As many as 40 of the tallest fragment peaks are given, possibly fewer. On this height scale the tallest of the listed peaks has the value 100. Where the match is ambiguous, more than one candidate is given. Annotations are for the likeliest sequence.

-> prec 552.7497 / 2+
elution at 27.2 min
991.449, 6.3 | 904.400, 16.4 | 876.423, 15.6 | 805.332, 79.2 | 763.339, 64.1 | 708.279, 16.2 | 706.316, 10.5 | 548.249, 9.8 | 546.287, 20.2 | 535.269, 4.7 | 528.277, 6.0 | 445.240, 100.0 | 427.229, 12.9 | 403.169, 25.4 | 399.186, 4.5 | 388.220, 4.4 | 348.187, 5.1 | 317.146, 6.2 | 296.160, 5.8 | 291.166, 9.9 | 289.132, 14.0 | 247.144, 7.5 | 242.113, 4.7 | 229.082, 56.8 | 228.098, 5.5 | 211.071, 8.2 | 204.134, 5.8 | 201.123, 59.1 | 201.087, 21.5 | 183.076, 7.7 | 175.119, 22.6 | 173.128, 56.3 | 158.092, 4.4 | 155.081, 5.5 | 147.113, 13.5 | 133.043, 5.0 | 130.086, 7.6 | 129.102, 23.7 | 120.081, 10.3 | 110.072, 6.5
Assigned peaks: 147.113 (y1 +K), 204.134 (y2 +G), 291.166 (y3 +S), 348.187 (y4 +G), 445.240 (y5 +P), 546.287 (y6 +T), 706.316 (y7 +C[Carbamidomethyl]), 763.339 (y8 +G), 876.423 (y9 +I), 991.449 (y10 +D), 229.082 (b2 +[Acetyl]-AD), 399.186 (b4 +IG), 129.102 (y1-H2O), 130.086 (y1-NH3), 427.229 (y5-H2O), 528.277 (y6-H2O), 211.071 (b2-H2O), 201.087 (a2), 155.081 (int(PG)), 242.113 (int(PGS)), 133.043 (immonium C(cam))
Likeliest peptide: [Acetyl]-ADIGC[Carbamidomethyl]TPGSGK, very likely
PTMs: acetylation on the N-terminus and carbamidomethylation on C5
Molecular formula: C44H73N13O18S
Calculated monoisotopic mass: 1103.4917 Da
Precursor error: -6.2 ppm
Backbone bonds with an ion: 10 of 10
Protein's organism: Homo sapiens

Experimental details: The specimen is from Homo sapiens. Digest: trypsin. For these spectra the fragmentation method was HCD.